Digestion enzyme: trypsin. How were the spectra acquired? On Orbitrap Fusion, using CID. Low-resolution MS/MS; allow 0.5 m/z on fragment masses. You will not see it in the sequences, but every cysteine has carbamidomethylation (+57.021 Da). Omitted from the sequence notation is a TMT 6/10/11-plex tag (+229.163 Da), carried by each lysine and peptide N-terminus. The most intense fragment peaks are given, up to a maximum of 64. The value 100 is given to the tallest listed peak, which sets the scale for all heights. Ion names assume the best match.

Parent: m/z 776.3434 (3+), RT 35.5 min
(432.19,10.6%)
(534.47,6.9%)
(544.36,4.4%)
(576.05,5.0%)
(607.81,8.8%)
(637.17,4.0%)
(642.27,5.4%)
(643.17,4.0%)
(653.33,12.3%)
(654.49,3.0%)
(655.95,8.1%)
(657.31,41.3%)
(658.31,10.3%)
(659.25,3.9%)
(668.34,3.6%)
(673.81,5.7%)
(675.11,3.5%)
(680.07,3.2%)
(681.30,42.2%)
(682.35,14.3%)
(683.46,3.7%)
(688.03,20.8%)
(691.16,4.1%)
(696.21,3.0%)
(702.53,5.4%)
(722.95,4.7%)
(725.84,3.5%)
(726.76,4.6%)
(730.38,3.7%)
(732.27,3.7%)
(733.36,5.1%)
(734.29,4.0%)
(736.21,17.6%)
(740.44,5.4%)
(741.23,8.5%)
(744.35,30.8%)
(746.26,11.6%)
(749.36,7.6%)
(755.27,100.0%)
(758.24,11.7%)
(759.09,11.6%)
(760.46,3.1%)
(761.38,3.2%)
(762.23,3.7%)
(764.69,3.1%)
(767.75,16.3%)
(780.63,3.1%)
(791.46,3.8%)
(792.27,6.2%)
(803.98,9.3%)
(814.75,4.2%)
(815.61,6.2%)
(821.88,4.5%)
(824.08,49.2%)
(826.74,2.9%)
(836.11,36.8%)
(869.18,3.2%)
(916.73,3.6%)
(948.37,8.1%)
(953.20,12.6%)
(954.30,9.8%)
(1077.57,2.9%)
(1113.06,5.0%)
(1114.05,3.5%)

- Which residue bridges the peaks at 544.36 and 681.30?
  The gap equals 136.94 and corresponds to histidine (H), which has a residue mass of 137.06.

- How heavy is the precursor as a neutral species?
  Take the m/z, subtract 1.00728, multiply what remains by 3, and you get 2326.008 Da.

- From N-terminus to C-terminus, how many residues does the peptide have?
  17 residues in total.

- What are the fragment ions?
  y3 = 432.19 | b3 = 544.36 | b8²⁺ = 607.81 | a4 = 653.33 | y5 = 657.31 | y5 isotope = 658.31 | b4 = 681.30 | b4 isotope = 682.35 | b9²⁺ = 688.03 | b10²⁺ = 736.21 | y13²⁺ = 824.08 | b12²⁺ = 836.11 | b14²⁺ = 948.37 | y8 = 953.20 | y8 isotope = 954.30

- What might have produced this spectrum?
  AWGHPCEM[+15.9949]CPAQPQPCR (0.99)

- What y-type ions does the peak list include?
  y3, y5, y8 and y13.

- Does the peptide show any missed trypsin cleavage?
  It has none.

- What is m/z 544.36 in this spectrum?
  That's b3 at m/z 544.36, in other words the first 3 residues (AWG), charge 1+.

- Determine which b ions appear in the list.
  b3, b4, b8, b9, b10, b12 and b14.